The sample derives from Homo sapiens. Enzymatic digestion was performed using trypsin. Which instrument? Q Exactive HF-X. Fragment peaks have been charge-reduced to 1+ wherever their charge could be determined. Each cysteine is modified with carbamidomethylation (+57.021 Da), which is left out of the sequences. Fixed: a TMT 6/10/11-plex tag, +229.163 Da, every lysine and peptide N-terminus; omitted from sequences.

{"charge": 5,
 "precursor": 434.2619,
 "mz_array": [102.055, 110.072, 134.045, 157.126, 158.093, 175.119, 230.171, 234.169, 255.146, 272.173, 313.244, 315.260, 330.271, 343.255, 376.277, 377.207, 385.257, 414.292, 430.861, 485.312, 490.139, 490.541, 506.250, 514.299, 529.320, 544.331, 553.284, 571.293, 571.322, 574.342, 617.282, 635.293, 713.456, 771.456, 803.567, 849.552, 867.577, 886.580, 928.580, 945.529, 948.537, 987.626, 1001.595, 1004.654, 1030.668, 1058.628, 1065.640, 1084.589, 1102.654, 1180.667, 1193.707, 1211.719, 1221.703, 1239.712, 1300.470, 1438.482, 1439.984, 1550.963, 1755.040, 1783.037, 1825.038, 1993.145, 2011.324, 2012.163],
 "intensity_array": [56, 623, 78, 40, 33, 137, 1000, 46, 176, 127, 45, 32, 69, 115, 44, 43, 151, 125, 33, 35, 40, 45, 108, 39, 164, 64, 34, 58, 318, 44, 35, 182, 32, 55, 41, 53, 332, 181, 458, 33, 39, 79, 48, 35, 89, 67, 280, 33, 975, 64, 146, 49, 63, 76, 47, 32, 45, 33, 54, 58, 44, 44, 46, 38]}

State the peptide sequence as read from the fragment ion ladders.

The precursor ion (m/z 434.2619, charge 5+) has a neutral mass of 2166.273 Da.

The y series is read from the C-terminus and starts from water plus a proton (19.018):
y1 175.119: +156.101 = R
y2 272.173: +97.054 = P
y3 385.257: +113.084 = L/I
y4 514.299: +129.042 = E
y5 571.322: +57.023 = G
y6 928.580: +357.258 = K(+229.16)
y7 1065.640: +137.060 = H
y8 1180.667: +115.027 = D
y? 1825.038: +644.371 = an unassigned stretch
Step from the final y ion to the whole peptide (MH+): 342.24 = L/I with the terminal +229.16

b ladder as read from the N-terminus, with a proton (1.007) as the base:
b1 343.255: +342.248 = L/I with the terminal +229.16
b2 414.292: +71.037 = A
b3 529.320: +115.028 = D
b4 886.580: +357.260 = K(+229.16)
b5 987.626: +101.046 = T
b6 1102.654: +115.028 = D
b7 1239.712: +137.058 = H
b? 1783.037: +543.325 = a gap that may be K(+229.16) + W (this step gives no order)
Subtract the last b ion from the whole peptide (MH+, less water): 366.23 = an unassigned stretch

With a calculated mass of 2166.273 Da, LADKTDHKGELPR is the matched peptide. Caveat: nothing in these steps tells L from I.

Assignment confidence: almost certain, 99%
Matched peaks: 175.119 = y1; 272.173 = y2; 385.257 = y3; 514.299 = y4; 571.322 = y5; 928.580 = y6; 1065.640 = y7; 1180.667 = y8; 1825.038 = y12; 343.255 = b1; 414.292 = b2; 529.320 = b3; 886.580 = b4; 987.626 = b5; 1102.654 = b6; 1239.712 = b7; 1783.037 = b10; 158.093 = y1-NH3; 255.146 = y2-NH3; 485.312 = b5-H2O 2+; 1221.703 = b7-H2O; 315.260 = a1; 1211.719 = a7; 1755.040 = a10; 430.861 = precursor-NH3 5+; 544.331 = int. ADK; 574.342 = int. DKT; 102.055 = immonium E; 110.072 = immonium H; 230.171 = whole tag